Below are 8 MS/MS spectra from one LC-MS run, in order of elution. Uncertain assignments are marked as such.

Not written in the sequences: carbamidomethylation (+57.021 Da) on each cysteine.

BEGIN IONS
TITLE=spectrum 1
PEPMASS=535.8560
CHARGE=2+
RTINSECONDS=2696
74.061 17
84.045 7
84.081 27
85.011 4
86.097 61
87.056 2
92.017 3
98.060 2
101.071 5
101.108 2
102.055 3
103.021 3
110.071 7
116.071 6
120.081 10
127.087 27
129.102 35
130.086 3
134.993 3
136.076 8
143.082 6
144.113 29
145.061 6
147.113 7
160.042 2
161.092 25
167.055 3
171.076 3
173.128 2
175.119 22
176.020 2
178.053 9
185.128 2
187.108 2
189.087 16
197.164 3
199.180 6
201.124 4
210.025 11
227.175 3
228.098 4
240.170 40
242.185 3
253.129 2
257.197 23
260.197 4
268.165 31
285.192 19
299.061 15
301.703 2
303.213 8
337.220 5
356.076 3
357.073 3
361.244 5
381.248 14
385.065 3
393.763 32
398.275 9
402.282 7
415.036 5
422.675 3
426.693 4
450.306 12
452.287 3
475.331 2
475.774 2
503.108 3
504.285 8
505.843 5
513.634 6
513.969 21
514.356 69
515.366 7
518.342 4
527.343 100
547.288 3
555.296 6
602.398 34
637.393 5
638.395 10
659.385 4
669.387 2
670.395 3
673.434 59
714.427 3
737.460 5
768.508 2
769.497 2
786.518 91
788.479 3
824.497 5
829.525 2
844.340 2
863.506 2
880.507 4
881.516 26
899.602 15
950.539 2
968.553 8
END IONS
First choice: K(+43.01)LLASLVKR
Chance of being right: 90%
PTMs: carbamylation on K1; Elemental formula: C48H91N15O12; Source protein: Transcription intermediary factor 1-beta (TRIM28, Q13263)
Marked peaks: y_1 175.119; y_2 303.213; y_3 402.282; y_4 515.366; y_5 602.398; y_5²⁺ 301.703; y_6 673.434; y_6²⁺ 337.220; y_7 786.518; y_7²⁺ 393.763; y_8 899.602; y_8²⁺ 450.306; b_2 285.192; b_3 398.275; y_7-NH3 769.497; b_2-NH3 268.165; b_3-NH3 381.248; b_4-NH3 452.287; a_1 144.113; a_2 257.197; prec-NH3²⁺ 527.343; int(SL-CO) 173.128; int(LA) 185.128; int(LL-CO) 199.180; int(SL) 201.124; int(LL) 227.175; immonium K-NH3 84.081; immonium L/I 86.097; immonium K 101.108

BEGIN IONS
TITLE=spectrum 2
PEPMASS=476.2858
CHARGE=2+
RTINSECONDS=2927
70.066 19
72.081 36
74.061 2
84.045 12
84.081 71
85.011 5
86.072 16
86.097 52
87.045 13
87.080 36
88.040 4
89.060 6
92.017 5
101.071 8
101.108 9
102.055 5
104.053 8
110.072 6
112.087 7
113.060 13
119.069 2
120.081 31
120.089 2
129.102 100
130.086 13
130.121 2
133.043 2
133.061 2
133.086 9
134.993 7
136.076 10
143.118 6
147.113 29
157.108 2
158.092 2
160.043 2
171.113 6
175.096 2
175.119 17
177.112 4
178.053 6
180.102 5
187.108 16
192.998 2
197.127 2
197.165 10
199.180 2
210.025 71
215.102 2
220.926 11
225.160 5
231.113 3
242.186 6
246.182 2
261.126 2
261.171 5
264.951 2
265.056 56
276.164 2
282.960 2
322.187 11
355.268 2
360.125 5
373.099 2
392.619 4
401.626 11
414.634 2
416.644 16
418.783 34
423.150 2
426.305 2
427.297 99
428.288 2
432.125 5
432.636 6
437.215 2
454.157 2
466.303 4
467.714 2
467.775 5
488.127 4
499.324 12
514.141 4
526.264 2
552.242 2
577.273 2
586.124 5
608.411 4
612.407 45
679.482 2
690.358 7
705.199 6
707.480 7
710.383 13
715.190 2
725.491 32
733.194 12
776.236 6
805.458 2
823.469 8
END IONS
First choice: KLLAS(+79.97)LVK
Chance of being right: 98%
PTMs: phosphorylation on S5; Elemental formula: C41H79N10O13P; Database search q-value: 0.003; Source protein: Transcription intermediary factor 1-beta (TRIM28, Q13263)
Marked peaks: y_1 147.113; y_2 246.182; y_4 526.264; y_6 710.383; y_7 823.469; b_2 242.186; b_3 355.268; b_4 426.305; b_7 805.458; y_1-H2O 129.102; y_1-NH3 130.086; y_4-H3PO4 428.288; y_5-H3PO4 499.324; y_6-H3PO4 612.407; y_7-H3PO4 725.491; b_2-NH3 225.160; b_6-H3PO4 608.411; b_7-H3PO4 707.480; a_1 101.108; prec-H3PO4²⁺ 427.297; prec-NH3²⁺ 467.775; immonium V 72.081; immonium K-NH3 84.081; immonium L/I 86.097

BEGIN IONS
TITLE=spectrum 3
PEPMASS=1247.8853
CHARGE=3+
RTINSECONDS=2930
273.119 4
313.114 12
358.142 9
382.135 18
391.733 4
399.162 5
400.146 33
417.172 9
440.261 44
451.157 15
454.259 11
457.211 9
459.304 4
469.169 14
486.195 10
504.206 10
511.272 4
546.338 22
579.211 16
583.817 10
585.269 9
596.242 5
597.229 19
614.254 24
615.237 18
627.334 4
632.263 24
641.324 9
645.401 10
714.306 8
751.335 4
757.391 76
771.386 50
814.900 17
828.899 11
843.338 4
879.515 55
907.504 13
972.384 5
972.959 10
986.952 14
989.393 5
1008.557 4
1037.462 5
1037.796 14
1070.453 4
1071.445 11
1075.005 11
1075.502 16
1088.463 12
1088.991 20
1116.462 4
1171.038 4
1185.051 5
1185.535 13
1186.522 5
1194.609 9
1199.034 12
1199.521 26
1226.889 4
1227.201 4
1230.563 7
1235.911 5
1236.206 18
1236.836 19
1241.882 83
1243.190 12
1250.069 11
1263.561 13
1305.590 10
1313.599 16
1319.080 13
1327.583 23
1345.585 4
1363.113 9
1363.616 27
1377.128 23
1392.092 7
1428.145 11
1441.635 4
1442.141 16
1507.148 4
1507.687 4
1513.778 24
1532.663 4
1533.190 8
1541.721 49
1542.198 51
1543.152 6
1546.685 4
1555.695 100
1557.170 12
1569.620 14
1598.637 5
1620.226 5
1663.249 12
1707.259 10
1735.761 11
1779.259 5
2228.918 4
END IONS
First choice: QGSGSSQPMEVQEGYGFGS(+27.99)GDDPYSSAEPHVSGVKR
Chance of being right: 80%
Lower-ranked matches: none of these - 20%
Marked peaks: y_4 459.304; y_5 546.338; y_6 645.401; y_7²⁺ 391.733; y_8 879.515; y_8²⁺ 440.261; y_9 1008.557; y_11²⁺ 583.817; y_12²⁺ 627.334; y_14 1513.778; y_14²⁺ 757.391; y_15²⁺ 814.900; y_19²⁺ 986.952; y_21²⁺ 1088.991; y_23²⁺ 1199.034; y_24²⁺ 1263.561; y_25²⁺ 1327.583; y_26²⁺ 1377.128; y_27²⁺ 1441.635; y_28²⁺ 1507.148; y_29²⁺ 1555.695; y_31²⁺ 1663.249; b_3 273.119; b_5 417.172; b_6 504.206; b_7 632.263; b_10 989.393; b_11 1088.463; b_13 1345.585; b_31²⁺ 1598.637; y_25-NH3²⁺ 1319.080; y_29-H2O²⁺ 1546.685; b_4-NH3 313.114; b_5-H2O 399.162; b_5-NH3 400.146; b_6-H2O 486.195; b_7-H2O 614.254; b_7-NH3 615.237; b_9-NH3 843.338; b_10-NH3 972.384; b_11-H2O 1070.453; b_11-NH3 1071.445; b_12-NH3 1199.521; prec-H2O³⁺ 1241.882; int(PME) 358.142; int(PMEV) 457.211; int(PMEVQ) 585.269

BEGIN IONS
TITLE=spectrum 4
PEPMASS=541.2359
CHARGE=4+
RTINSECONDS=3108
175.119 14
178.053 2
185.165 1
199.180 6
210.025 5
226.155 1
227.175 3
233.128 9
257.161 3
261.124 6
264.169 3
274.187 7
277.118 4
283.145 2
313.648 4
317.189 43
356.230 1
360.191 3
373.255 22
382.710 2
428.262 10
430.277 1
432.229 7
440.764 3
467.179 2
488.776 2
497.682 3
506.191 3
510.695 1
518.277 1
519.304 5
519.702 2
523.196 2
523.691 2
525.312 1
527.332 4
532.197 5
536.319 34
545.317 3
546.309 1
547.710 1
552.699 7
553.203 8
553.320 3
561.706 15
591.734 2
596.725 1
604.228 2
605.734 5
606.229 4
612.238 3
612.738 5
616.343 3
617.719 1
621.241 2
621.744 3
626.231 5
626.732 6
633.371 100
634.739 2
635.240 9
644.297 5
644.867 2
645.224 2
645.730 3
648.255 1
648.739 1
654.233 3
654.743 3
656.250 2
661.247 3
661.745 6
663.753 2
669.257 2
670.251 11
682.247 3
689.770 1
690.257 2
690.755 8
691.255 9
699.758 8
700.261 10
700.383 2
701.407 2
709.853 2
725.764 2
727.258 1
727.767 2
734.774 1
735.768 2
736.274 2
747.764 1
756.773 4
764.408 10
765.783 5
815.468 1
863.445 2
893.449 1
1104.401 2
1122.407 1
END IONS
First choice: EKDRDPEAQFEMPYVVR and an iron(III) ion in place of three protons (+52.911 Da), position not fixed by the fragments
Chance of being right: 90%
Source protein: Protein arginine N-methyltransferase 5 (PRMT5, O14744)
Marked peaks: y_1 175.119; y_2 274.187; y_3 373.255; y_4 536.319; y_5 633.371; y_5²⁺ 317.189; y_6 764.408; y_6²⁺ 382.710; y_7 893.449; b_5 644.297; b_8²⁺ 497.682; b_9 1122.407; b_9²⁺ 561.706; b_10²⁺ 635.240; b_11²⁺ 699.758; y_2-NH3 257.161; y_3-NH3 356.230; y_5-NH3 616.343; b_5-H2O²⁺ 313.648; b_9-H2O 1104.401; b_9-H2O²⁺ 552.699; b_10-H2O²⁺ 626.231; b_10-NH3²⁺ 626.732; b_11-H2O²⁺ 690.755; b_11-NH3²⁺ 691.255; b_12-NH3²⁺ 756.773; int(PY-CO) 233.128; int(PY) 261.124; int(FE) 277.118; int(PYV) 360.191; b_9-H2O²⁺ 13C 553.203; b_11²⁺ 13C 700.261

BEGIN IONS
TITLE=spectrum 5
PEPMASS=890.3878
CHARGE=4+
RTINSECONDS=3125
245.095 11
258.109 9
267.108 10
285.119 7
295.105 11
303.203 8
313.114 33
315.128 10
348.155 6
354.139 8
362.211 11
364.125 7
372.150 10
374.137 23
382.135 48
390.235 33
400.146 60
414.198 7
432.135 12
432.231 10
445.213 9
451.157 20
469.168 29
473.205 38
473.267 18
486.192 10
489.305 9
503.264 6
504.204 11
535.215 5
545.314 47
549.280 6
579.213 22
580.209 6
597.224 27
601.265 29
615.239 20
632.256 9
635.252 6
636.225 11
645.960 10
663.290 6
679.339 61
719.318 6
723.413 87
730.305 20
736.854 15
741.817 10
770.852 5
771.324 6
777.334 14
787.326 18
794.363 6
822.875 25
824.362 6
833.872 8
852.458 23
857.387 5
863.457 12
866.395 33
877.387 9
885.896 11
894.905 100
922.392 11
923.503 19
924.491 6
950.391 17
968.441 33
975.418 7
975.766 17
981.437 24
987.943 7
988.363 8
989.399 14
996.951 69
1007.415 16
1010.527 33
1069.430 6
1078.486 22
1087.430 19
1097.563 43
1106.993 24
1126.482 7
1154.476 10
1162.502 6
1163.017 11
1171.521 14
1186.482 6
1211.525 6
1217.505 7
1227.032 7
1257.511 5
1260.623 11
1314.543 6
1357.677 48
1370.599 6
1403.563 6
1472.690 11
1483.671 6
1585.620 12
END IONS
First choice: QGSGSSQPMEVQ(+0.98)EGYGFGSGDDPYSSAEPHVSGVK
Chance of being right: 65%
Lower-ranked matches: QGSGSSQPMEVQEGYGFGSGDDPYSSAEPHVSGVK as its M+1 isotope - 30%
Deamidation and a 13C precursor both add about 1 Da.
Source protein: Transcription intermediary factor 1-beta (TRIM28, Q13263)
Marked peaks for the leading candidate: y_3 303.203; y_4 390.235; y_5 489.305; y_7 723.413; y_7²⁺ 362.211; y_8 852.458; y_9 923.503; y_10 1010.527; y_11 1097.563; y_11²⁺ 549.280; y_12 1260.623; y_13 1357.677; y_13²⁺ 679.339; y_14 1472.690; y_14²⁺ 736.854; y_15²⁺ 794.363; y_16²⁺ 822.875; y_17²⁺ 866.395; y_18²⁺ 894.905; y_19²⁺ 968.441; y_19³⁺ 645.960; y_20²⁺ 996.951; y_21²⁺ 1078.486; y_21³⁺ 719.318; y_22²⁺ 1106.993; y_23²⁺ 1171.521; y_24³⁺ 824.362; y_25³⁺ 857.387; b_6 504.204; b_7 632.256; b_10 989.399; b_12 1217.505; b_14 1403.563; y_20-H2O²⁺ 987.943; y_23-H2O²⁺ 1162.502; y_23-NH3²⁺ 1163.017; y_24-H2O²⁺ 1227.032; b_4-NH3 313.114; b_5-NH3 400.146; b_6-H2O 486.192; b_7-NH3 615.239; prec-H2O⁴⁺ 885.896; int(PYS) 348.155

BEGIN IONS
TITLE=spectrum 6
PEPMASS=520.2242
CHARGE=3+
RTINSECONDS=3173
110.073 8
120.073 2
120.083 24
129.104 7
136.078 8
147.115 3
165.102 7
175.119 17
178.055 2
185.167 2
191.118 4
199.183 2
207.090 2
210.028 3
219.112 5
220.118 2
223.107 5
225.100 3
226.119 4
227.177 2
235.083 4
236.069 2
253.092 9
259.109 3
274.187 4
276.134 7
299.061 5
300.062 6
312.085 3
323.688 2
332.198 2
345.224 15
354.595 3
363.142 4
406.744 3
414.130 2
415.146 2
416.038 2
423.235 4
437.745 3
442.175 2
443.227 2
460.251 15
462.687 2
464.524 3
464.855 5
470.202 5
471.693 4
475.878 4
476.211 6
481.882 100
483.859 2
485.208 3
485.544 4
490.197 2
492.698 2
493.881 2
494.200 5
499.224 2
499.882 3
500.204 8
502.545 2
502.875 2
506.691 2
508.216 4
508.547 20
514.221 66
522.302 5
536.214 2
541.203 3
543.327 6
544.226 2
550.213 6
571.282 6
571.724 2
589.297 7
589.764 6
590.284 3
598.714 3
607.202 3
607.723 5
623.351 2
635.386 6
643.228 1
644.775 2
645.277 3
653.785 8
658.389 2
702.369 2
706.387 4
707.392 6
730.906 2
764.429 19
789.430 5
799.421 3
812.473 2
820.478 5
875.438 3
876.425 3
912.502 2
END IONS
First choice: no confident match

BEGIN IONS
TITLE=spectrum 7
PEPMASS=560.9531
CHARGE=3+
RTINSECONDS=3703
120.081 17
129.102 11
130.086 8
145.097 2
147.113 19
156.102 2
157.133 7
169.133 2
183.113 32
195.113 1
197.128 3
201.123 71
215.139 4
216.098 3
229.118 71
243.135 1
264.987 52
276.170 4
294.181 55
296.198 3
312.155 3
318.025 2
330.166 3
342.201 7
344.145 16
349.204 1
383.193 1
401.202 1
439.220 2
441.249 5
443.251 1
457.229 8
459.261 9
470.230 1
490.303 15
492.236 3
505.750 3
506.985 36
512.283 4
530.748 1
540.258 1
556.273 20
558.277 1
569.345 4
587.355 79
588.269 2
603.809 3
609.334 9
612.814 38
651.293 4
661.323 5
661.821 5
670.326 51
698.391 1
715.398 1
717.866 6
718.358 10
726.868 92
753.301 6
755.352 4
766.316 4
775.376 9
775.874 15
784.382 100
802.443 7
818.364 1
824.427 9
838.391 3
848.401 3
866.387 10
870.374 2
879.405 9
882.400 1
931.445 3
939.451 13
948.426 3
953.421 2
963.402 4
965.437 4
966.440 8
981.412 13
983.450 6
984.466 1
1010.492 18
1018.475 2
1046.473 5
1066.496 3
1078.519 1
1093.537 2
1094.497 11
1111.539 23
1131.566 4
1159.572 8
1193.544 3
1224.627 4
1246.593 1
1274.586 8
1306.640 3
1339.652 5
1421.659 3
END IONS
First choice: LDLDLTADSQPPVFK, carrying a sodium ion in place of a proton (+21.982 Da) at an undetermined site
Chance of being right: 90%
Source protein: Transcription intermediary factor 1-beta (TRIM28, Q13263)
Marked peaks: y_1 147.113; y_2 294.181; y_3²⁺ 197.128; y_4 490.303; y_5 587.355; y_7 802.443; y_8 939.451; y_8²⁺ 470.230; y_9 1010.492; y_9²⁺ 505.750; y_10 1111.539; y_10²⁺ 556.273; y_11 1224.627; y_11²⁺ 612.814; y_12 1339.652; y_12²⁺ 670.326; y_13²⁺ 726.868; y_14²⁺ 784.382; b_2 229.118; b_3 342.201; b_4 457.229; b_8 879.405; b_9 966.440; b_10 1094.497; y_1-H2O 129.102; y_1-NH3 130.086; y_2-H2O 276.170; y_6-NH3 698.391; y_10-H2O 1093.537; y_11-H2O²⁺ 603.809; y_12-H2O²⁺ 661.323; y_12-NH3²⁺ 661.821; y_13-H2O²⁺ 717.866; y_13-NH3²⁺ 718.358; y_14-H2O²⁺ 775.376; y_14-NH3²⁺ 775.874; b_4-H2O 439.220; b_9-H2O 948.426; a_2 201.123; a_10 1066.496; int(PP) 195.113; int(LT) 215.139; int(SQ) 216.098; int(DLT-H2O) 312.155; int(DLT) 330.166; int(DLD) 344.145; int(DLTA) 401.202; int(PPVF) 441.249; int(LDLT) 443.251; immonium F 120.081

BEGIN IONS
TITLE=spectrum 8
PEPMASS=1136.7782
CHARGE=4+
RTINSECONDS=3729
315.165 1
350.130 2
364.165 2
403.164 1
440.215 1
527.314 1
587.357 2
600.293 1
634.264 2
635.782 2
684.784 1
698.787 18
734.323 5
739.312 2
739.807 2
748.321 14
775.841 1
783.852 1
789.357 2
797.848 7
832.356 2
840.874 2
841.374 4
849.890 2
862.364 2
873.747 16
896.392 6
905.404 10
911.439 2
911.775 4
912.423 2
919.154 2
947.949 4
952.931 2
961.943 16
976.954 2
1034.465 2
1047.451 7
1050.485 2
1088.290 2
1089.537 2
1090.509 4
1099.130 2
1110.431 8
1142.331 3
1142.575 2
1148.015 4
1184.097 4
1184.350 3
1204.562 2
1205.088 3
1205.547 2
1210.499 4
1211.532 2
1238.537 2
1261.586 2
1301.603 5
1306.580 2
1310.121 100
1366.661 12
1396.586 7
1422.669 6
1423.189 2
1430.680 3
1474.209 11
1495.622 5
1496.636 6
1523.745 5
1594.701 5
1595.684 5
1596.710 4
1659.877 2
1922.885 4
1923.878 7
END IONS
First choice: LCESKEDGQYGEVVSQIPNLDLNENISTGLKPCECSICGK as its M+3 isotope
Chance of being right: 99%
PTMs: only the fixed ones; Elemental formula: C188H306N52O70S4; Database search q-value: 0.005; Source protein: Zinc finger protein 669 (ZNF669, Q96BR6)
Marked peaks: y_3 364.165; y_9 1110.431; y_10 1238.537; y_14 1596.710; y_16²⁺ 912.423; y_17²⁺ 976.954; y_19²⁺ 1090.509; y_20²⁺ 1148.015; y_21²⁺ 1204.562; y_22²⁺ 1261.586; y_23²⁺ 1310.121; y_23³⁺ 873.747; y_24²⁺ 1366.661; y_24³⁺ 911.439; y_25²⁺ 1430.680; y_26²⁺ 1474.209; y_27²⁺ 1523.745; b_3 403.164; b_7 862.364; b_9 1047.451; b_10 1210.499; b_11²⁺ 634.264; b_12 1396.586; b_12²⁺ 698.787; b_13 1495.622; b_13²⁺ 748.321; b_14 1594.701; b_14²⁺ 797.848; b_15²⁺ 841.374; b_16²⁺ 905.404; b_17 1922.885; b_17²⁺ 961.943; y_23-NH3²⁺ 1301.603; b_5-H2O 600.293; b_13-H2O²⁺ 739.312; b_13-NH3²⁺ 739.807; b_14-NH3²⁺ 789.357; b_15-H2O²⁺ 832.356; b_16-H2O²⁺ 896.392; b_17-H2O²⁺ 952.931; int(VSQ) 315.165; int(PNLD) 440.215; y_24³⁺ 13C 911.775; b_13 13C 1496.636; b_17 13C 1923.878

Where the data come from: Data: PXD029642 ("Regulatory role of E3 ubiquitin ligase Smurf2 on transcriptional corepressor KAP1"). The sample material stems from Homo sapiens. Experimental condition: strain: HEK293T; material: cells; genotype: FLAG-KAP1 overexpression. Digestion protease: trypsin. Fragmentation was carried out by HCD, with Q Exactive as the instrument.